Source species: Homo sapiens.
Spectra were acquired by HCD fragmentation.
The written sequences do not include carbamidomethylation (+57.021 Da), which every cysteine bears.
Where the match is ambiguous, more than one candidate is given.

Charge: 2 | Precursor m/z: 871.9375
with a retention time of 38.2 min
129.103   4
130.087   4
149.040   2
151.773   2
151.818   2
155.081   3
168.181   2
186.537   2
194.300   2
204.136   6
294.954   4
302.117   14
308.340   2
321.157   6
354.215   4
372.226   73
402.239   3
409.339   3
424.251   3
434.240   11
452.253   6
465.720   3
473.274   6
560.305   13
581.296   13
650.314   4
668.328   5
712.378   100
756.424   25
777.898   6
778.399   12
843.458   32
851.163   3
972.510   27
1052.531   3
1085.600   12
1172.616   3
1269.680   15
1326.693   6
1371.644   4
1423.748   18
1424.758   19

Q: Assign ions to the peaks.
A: y1-H2O = 129.103 | y1-NH3 = 130.087 | internal-PG = 155.081 | y2 = 204.136 | b3-H2O = 302.117 | y4-H2O = 354.215 | y4 = 372.226 | internal-PGPSL = 452.253 | y5 = 473.274 | y6 = 560.305 | internal-PGPSLE = 581.296 | y15++ = 712.378 | y8 = 756.424 | y16++ = 777.898 | y9 = 843.458 | y10 = 972.510 | y11 = 1085.600 | y12 = 1172.616 | y13 = 1269.680 | y14 = 1326.693 | b14 = 1371.644 | y15 = 1423.748 | y15 13C = 1424.758

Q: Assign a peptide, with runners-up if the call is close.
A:
1. STMPGPSLESPVSTPAGK, probability 99%